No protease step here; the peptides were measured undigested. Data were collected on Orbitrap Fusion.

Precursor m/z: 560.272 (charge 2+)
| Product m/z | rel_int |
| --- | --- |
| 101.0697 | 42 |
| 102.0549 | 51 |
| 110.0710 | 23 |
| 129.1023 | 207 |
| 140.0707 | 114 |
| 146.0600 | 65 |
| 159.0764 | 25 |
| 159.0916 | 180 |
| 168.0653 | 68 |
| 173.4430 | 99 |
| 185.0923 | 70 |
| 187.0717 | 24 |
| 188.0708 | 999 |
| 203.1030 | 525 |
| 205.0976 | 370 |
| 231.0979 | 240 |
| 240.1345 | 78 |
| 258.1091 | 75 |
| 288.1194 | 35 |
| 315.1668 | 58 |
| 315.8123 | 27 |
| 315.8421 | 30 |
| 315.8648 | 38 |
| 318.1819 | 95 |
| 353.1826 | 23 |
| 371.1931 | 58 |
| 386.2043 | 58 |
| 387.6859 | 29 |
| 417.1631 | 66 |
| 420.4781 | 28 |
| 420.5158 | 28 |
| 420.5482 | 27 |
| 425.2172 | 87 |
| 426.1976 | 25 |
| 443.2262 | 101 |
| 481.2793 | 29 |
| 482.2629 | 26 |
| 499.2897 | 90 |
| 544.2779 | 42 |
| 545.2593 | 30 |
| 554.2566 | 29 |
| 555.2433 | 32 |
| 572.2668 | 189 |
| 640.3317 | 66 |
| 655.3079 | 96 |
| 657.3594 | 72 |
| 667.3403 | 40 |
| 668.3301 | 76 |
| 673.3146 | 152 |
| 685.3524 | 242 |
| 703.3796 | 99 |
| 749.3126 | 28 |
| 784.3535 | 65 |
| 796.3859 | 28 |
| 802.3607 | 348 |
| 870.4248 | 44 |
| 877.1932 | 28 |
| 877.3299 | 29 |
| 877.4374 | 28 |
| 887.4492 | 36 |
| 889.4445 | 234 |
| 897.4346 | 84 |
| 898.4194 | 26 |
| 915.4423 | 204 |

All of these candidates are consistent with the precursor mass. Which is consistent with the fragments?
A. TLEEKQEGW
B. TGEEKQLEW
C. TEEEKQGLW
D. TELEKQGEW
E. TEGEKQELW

(E)
Matching the b and y ions to the spectrum gives 2 for A, 8 for B, 6 for C, 4 for D and 11 for E.

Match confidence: confident
Interpreted peaks:
- 205.0976: y1 +W
- 318.1819: y2 +L
- 703.3796: y5 +KQE
- 889.4445: y7 +GE
- 231.0979: b2 +TE
- 288.1194: b3 +G
- 417.1631: b4 +E
- 545.2593: b5 +K
- 673.3146: b6 +Q
- 802.3607: b7 +E
- 915.4423: b8 +L
- 655.3079: b6-18
- 784.3535: b7-18
- 897.4346: b8-18
- 898.4194: b8-17
- 203.1030: a2
- 887.4492: a8
- 159.0764: int(EG-28)
- 187.0717: int(EG)
- 258.1091: int(QE)
- 315.1668: int(GEK)
- 353.1826: int(QEL-18)
- 371.1931: int(QEL)
- 386.2043: int(EKQ)
- 443.2262: int(GEKQ)
- 499.2897: int(KQEL)
- 101.0697: imm. Q
- 102.0549: imm. E
- 159.0916: imm. W